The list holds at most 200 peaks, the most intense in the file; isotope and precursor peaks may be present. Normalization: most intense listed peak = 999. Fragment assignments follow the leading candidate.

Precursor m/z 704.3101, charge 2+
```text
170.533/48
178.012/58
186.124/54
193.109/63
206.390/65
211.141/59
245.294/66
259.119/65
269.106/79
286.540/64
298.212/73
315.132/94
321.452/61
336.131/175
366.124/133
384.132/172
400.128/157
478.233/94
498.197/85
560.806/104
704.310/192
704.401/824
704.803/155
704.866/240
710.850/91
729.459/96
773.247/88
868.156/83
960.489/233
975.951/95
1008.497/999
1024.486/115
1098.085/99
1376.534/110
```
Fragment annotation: 1024.486 y9, 269.106 b2, 384.132 b3, 960.489 y9-CH4SO, 366.124 b3-H2O, 704.310 p²⁺
Peptide call: HMDPPPAPM[Oxidation]QDR
How sure: 0.60

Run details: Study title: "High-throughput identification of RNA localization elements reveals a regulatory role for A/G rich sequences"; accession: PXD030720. Source organism: Mus musculus. Digestion: trypsin. Measurements were performed with Q Exactive HF as the instrument. Fragment peaks have been charge-reduced to 1+ wherever their charge could be determined.